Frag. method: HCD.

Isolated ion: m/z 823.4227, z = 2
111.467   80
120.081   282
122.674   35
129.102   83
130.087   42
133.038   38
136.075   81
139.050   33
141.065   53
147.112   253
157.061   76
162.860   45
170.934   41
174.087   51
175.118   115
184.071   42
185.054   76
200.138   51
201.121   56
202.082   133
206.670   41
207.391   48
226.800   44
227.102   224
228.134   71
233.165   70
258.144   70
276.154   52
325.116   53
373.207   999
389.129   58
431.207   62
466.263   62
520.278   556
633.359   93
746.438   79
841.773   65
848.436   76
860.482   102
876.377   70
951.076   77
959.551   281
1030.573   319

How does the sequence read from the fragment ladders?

In neutral form, the 2+ precursor at m/z 823.4227 has a mass of 1644.831 Da.

y ladder, starting at 19.018 for water plus a proton, read from the C-terminus:
y1 147.112: +128.094 = K
y2 276.154: +129.042 = E
y3 373.207: +97.053 = P
y4 520.278: +147.071 = F
y5 633.359: +113.081 = L/I
y6 746.438: +113.079 = L/I
y7 860.482: +114.044 = N
y8 959.551: +99.069 = V
y9 1030.573: +71.022 = A
What remains between the final y ion and the whole peptide (MH+)? 615.27 = residues not identified by this step

Together the steps give <615.27>AVNLLFPEK, with each open stretch written as its mass. Each L may be isoleucine.

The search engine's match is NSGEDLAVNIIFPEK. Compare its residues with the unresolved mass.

615.27 = NSGEDL (calculated 615.250)
Total: 1644.836 Da calculated, 1644.831 Da from the precursor.

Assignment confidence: secure, 99%
Peak labels: 120.081 (imm(F)); 129.102 (y1-H2O); 130.087 (y1-NH3); 147.112 (y1); 174.087 (a2); 184.071 (b2-H2O); 185.054 (b2-NH3); 200.138 (NI-CO internal); 202.082 (b2); 227.102 (PE internal); 228.134 (NI internal); 258.144 (y2-H2O); 276.154 (y2); 373.207 (y3); 389.129 (SGED internal); 520.278 (y4); 633.359 (y5); 746.438 (y6); 860.482 (y7); 959.551 (y8); 1030.573 (y9)